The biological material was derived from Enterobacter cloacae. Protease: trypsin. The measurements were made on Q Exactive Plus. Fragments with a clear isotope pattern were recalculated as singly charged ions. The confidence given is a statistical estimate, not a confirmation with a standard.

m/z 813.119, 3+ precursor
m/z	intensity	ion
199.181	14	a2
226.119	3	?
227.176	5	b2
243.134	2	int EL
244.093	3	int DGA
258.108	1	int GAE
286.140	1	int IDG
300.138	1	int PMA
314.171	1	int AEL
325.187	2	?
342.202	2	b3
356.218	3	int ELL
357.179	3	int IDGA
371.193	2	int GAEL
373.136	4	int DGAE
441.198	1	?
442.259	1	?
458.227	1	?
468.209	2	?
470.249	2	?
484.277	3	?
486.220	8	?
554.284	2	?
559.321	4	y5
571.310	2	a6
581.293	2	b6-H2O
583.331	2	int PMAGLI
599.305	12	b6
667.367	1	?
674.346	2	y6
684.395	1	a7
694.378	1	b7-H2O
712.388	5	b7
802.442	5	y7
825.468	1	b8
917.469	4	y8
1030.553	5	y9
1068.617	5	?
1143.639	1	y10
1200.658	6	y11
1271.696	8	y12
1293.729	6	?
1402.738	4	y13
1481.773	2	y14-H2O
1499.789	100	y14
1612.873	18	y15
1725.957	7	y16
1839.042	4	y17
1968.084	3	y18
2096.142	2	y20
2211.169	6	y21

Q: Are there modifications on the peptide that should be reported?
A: No, there is none to report.

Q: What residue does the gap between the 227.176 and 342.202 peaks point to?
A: Here the gap is 115.026, a match for aspartate (D) with its residue mass of 115.027.

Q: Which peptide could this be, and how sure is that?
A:
* IIDGAELLIPMAGLIDKDAELAR [very strong, 99%]

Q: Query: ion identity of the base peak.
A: Peak m/z 1499.789 -> y14: the last 14 residues (PMAGLIDKDAELAR), charge 1+.

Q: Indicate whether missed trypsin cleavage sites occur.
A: 1 missed, following K17.